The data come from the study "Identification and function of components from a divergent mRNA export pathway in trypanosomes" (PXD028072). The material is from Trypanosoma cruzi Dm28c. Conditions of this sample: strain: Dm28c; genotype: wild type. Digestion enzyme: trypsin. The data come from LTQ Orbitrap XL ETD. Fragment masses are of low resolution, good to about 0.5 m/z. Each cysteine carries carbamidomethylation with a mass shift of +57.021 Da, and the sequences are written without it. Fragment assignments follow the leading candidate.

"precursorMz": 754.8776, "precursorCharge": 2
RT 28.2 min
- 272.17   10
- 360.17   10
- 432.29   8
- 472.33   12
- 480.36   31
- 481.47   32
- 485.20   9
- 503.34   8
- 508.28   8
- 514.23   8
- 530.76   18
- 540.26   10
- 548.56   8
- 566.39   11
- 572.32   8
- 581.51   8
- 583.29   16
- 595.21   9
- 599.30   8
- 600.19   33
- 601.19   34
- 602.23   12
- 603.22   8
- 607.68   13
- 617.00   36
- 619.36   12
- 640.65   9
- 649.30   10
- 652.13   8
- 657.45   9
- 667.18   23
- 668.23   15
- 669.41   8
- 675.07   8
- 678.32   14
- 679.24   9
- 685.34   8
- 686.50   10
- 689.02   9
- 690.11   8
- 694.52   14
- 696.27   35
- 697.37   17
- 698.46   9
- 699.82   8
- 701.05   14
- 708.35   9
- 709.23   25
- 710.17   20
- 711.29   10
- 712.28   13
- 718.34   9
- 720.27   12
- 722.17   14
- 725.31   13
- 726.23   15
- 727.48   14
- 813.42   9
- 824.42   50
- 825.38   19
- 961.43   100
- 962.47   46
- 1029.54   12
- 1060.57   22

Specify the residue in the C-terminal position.
Arginine, symbol R.

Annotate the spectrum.
961.43	y8
824.42	y7
962.47	y8 isotope
617.00	y11 2+
696.27	y6
481.47	y8 2+
480.36	y4
1060.57	y9
825.38	y7 isotope
530.76	y9 2+
697.37	y6 isotope
678.32	y6-H2O
1029.54	b9
566.39	y10 2+
360.17	b3-H2O
595.21	y5
813.42	b7
685.34	b6

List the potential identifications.
LYTAVHQTDAYAR [firm]